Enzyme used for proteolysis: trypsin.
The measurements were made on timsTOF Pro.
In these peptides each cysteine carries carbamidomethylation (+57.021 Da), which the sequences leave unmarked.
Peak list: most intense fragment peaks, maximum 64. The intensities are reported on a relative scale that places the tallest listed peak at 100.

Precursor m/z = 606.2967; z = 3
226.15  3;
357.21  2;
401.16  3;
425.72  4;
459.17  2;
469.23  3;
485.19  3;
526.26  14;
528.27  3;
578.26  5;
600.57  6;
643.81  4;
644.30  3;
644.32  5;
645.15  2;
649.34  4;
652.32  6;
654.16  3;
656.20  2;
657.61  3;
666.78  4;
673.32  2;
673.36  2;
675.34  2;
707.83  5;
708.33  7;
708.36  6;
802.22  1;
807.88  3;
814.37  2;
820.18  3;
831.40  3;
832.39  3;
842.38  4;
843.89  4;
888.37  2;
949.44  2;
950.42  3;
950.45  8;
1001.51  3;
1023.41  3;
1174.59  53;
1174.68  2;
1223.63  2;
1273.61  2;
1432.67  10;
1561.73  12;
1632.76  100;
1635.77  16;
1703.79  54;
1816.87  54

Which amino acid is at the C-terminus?
Arginine, written R.

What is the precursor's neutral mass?
The m/z less the proton mass (1.00728), all multiplied by 3, is 1815.868 Da.

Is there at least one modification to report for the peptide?
The answer is no.

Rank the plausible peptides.
IAAEEEPKFEFYTSR
Certainty: 0.99

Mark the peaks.
401.16 = internal AAEE; 425.72 = b8-H2O++; 459.17 = internal AEEE; 526.26 = y4+; 643.81 = y10-NH3++; 644.32 = y10-NH3++ isotope; 649.34 = internal PKFEF; 652.32 = y10++; 707.83 = y11-H2O++; 708.33 = y11-NH3++; 807.88 = y13-H2O++; 843.89 = y14-NH3++; 949.44 = y7+; 1174.59 = y9+; 1273.61 = b11-H2O+; 1432.67 = y11+; 1561.73 = y12+; 1632.76 = y13+; 1703.79 = y14+; 1816.87 = p+

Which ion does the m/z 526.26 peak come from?
Peak m/z 526.26 -> y4+: the last 4 residues (YTSR), charge 1+.

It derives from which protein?
Arginine decarboxylase (BKM63_18275, A0A1J7BQ32), residues 180 to 194 (not unique: other genes encoding it, 1).

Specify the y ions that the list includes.
y4, y7, y9, y10, y11, y12, y13 and y14.